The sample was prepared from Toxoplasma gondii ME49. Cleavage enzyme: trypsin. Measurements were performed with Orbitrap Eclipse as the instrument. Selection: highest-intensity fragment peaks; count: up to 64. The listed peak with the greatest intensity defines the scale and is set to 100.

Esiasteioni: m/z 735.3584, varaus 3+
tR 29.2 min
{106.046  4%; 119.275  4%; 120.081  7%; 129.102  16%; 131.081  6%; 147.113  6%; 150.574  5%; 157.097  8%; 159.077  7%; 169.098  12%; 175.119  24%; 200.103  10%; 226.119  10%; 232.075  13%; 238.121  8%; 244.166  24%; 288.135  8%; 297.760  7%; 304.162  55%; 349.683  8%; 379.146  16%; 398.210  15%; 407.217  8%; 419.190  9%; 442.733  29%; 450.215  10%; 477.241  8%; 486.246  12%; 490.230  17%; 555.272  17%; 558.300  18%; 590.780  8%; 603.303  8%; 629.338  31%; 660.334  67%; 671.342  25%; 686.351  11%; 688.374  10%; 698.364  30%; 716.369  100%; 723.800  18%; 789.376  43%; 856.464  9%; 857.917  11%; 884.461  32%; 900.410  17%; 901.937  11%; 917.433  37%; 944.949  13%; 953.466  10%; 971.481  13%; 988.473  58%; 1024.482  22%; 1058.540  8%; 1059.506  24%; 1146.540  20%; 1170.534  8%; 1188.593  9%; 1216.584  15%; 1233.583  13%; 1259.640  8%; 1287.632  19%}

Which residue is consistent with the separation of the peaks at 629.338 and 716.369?
Subtraction gives 87.031, which matches the residue mass of serine (S) (87.032).

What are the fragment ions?
131.081 [AS-CO internal] | 159.077 [AS internal] | 169.098 [PA internal] | 175.119 [y1+] | 200.103 [AQ internal] | 304.162 [y2+] | 349.683 [b7-H2O++] | 398.210 [b8-H2O++] | 407.217 [b8++] | 419.190 [y3+] | 442.733 [b9++] | 450.215 [y8-H2O++] | 477.241 [b10-H2O++] | 486.246 [b10++] | 490.230 [y4+] | 558.300 [b5+] | 603.303 [y5+] | 629.338 [b6+] | 660.334 [y6+] | 688.374 [a7+] | 698.364 [b7-H2O+] | 716.369 [b7+] | 789.376 [y7+] | 856.464 [a9+] | 857.917 [b18++] | 884.461 [b9+] | 900.410 [y8-NH3+] | 917.433 [y8+] | 971.481 [b10+] | 988.473 [y9+] | 1024.482 [y21++] | 1058.540 [b11+] | 1059.506 [y10+] | 1146.540 [y11+] | 1188.593 [a13+] | 1216.584 [b13+] | 1233.583 [y12+] | 1259.640 [a14+] | 1287.632 [b14+]

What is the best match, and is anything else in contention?
RQSSVASPASSSAAQEGLADER 99%

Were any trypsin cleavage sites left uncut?
Uncut after R1; total 1.

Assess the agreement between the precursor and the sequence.
Referenced to the computed m/z of 735.3561, the error is +3.1 ppm.

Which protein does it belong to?
Homeodomain-like domain protein (TGME49_233160, A0A125YTX0), residues 639 to 660.

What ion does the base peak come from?
That's b7+ at m/z 716.369, in other words the first 7 residues (RQSSVAS), charge 1+.